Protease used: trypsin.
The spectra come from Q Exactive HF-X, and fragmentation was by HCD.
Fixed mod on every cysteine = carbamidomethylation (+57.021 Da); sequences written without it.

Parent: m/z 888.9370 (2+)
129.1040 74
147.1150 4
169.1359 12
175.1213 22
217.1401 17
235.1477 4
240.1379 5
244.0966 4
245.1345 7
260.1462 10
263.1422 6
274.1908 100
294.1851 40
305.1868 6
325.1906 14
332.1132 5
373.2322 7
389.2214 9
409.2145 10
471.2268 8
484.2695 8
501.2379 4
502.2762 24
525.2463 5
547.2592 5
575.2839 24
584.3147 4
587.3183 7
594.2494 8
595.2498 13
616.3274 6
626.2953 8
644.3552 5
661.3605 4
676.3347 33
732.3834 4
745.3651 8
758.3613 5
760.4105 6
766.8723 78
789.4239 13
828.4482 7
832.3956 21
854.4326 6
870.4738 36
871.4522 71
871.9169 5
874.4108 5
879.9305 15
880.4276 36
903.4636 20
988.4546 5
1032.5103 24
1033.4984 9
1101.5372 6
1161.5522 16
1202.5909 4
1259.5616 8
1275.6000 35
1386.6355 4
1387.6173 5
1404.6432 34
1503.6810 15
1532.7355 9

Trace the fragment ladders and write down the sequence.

The neutral mass is 1775.859 Da for the 2+ precursor at m/z 888.9370.

The y ions, taken from the C-terminus, build up from water plus a proton (19.018):
y1 175.1213: +156.1035 = R
y2 274.1908: +99.0695 = V
y3 389.2214: +115.0306 = D
y? 575.2839: +186.0625 = a gap consistent with W, or A + D, or E + G
y? 676.3347: +101.0508 = T
y? 789.4239: +113.0892 = L/I
y? 903.4636: +114.0397 = N
y? 1032.5103: +129.0467 = E
y? 1161.5522: +129.0419 = E
y? 1275.6000: +114.0478 = N
y? 1404.6432: +129.0432 = E
y? 1532.7355: +128.0923 = K
The last y ion falls 244.13 short of MH+, which corresponds to a gap consistent with F + P, or L/I + M

b series, read from the N-terminus, starting from a proton (1.007):
b2 245.1345: +244.1272 = a gap consistent with F + P, or L/I + M
b3 373.2322: +128.0977 = K
b4 502.2762: +129.0440 = E
b6 745.3651: +243.0889 = a gap consistent with D + Q, or E + N, or G + W
b7 874.4108: +129.0457 = E
b8 988.4546: +114.0438 = N
b9 1101.5372: +113.0826 = L/I
b10 1202.5909: +101.0537 = T
b? 1503.6810: +301.0901 = a gap consistent with D + W
From the end of the b ladder to the whole peptide (MH+, less water): 255.18 = a gap consistent with R + V

Sequence with mass gaps: [244.1272]KENEENLT[186.0625]DVR. Mass does not tell L from I, so L stands for either.

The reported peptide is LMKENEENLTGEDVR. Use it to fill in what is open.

LM weighs 244.125, for the gap of 244.1272.
GE weighs 186.064, for the gap of 186.0625.
The whole peptide comes to 1775.836 Da, against 1775.859 measured.

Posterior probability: 0.99
Annotation:
175.1213 y1
217.1401 a2
244.0966 EN internal
245.1345 b2
260.1462 MK internal
274.1908 y2
373.2322 b3
389.2214 y3
484.2695 b4-18
501.2379 y4-17
502.2762 b4
575.2839 y5
676.3347 y6
745.3651 b6
758.3613 y13-17^2
766.8723 y13^2
789.4239 y7
832.3956 y14^2
874.4108 b7
879.9305 precursor-18^2
880.4276 precursor-17^2
903.4636 y8
988.4546 b8
1032.5103 y9
1101.5372 b9
1161.5522 y10
1202.5909 b10
1275.6000 y11
1386.6355 y12-18
1387.6173 y12-17
1404.6432 y12
1503.6810 b13
1532.7355 y13